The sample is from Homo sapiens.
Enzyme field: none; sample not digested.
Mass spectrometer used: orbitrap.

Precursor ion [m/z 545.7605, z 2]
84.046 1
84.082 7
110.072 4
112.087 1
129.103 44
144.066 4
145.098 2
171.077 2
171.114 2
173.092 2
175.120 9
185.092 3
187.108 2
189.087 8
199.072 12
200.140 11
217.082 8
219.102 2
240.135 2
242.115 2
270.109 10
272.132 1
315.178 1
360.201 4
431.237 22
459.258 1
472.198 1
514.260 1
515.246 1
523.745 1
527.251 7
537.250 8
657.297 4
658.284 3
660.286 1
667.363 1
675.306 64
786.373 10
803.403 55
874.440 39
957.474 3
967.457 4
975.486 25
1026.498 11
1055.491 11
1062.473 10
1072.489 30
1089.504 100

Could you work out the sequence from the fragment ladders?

The neutral mass is 1089.506 Da for the 2+ precursor at m/z 545.7605.

The y ladder begins at 19.018 (water plus a proton) and is read from the C-terminus:
y1 175.120: +156.102 = R
y3 360.201: +185.081 = possibly A + N, or G + Q (order not shown)
y4 431.237: +71.036 = A
y6 675.306: +244.069 = possibly D + E, or M(+15.99) + P (order not shown)
y7 803.403: +128.097 = K
y8 874.440: +71.037 = A
y9 975.486: +101.046 = T
From the last y ion to the intact peptide (MH+): 115.03 = D

b series | from N-terminus | start H+ (1.007):
b2 217.082: +216.075 = possibly C + L/I, or D + T, or E + S (order not shown)
b? 660.286: +443.204 = an unread stretch

These steps get as far as DTAK<gap 244.069>A<gap 185.081>R, leaving the gaps open.

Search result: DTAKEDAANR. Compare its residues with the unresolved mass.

- ED: calculated 244.070, observed 244.069
- AN: calculated 185.080, observed 185.081
The peptide's calculated mass is 1089.505 Da.

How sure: 99%
Fragment matches: 84.046 is imm(E-H2O), 84.082 is imm(K-NH3), 112.087 is imm(R-NH3), 145.098 is internal-TA-CO, 173.092 is internal-TA, 175.120 is y1, 189.087 is a2, 199.072 is b2-H2O, 200.140 is internal-AK, 217.082 is b2, 270.109 is b3-H2O, 360.201 is y3, 431.237 is y4, 527.251 is b5-H2O, 537.250 is precursor-NH3^2+, 657.297 is y6-H2O, 658.284 is y6-NH3, 660.286 is b6, 675.306 is y6, 786.373 is y7-NH3, 803.403 is y7, 874.440 is y8, 957.474 is y9-H2O, 975.486 is y9